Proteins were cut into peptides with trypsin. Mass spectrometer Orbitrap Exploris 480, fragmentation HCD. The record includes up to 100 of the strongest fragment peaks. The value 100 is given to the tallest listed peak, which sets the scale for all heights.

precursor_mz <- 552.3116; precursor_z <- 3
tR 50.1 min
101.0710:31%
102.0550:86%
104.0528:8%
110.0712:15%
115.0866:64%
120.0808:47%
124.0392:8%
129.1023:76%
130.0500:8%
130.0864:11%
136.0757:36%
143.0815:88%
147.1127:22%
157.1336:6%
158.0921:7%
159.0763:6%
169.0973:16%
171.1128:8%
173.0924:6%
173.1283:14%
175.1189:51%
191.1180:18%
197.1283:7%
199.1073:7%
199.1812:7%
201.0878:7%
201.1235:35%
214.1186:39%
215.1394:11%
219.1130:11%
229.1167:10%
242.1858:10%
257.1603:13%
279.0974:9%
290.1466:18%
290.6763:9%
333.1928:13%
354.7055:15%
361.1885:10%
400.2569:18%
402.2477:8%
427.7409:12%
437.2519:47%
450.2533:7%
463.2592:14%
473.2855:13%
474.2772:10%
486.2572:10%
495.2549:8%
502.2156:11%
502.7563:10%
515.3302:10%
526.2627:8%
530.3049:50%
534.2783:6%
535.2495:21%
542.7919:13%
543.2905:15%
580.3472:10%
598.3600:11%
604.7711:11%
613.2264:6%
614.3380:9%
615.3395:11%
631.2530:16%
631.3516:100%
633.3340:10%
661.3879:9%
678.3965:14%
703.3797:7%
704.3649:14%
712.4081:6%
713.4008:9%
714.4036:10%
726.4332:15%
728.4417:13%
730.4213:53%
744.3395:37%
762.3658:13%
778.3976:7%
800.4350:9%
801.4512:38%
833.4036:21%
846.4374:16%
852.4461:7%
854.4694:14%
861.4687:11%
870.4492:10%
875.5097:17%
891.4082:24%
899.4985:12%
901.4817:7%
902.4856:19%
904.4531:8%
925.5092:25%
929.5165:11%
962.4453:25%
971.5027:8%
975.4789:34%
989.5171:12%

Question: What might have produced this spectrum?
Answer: KLSAPTQQAVTGALNR
Conf.: 0.99

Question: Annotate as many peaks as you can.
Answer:
101.0710 → immonium Q
158.0921 → y1-17
175.1189 → y1
242.1858 → b2
290.6763 → b6-18^2+
354.7055 → b7-18^2+
400.2569 → b4
402.2477 → y3
427.7409 → b8^2+
463.2592 → b9^2+
473.2855 → y4
526.2627 → int(PTQQA)
530.3049 → y5
580.3472 → b6-18
598.3600 → b6
631.3516 → y6
712.4081 → y7-18
713.4008 → y7-17
730.4213 → y7
801.4512 → y8
854.4694 → b8
925.5092 → b9
929.5165 → y9

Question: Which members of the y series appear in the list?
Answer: y1, y3, y4, y5, y6, y7, y8 and y9.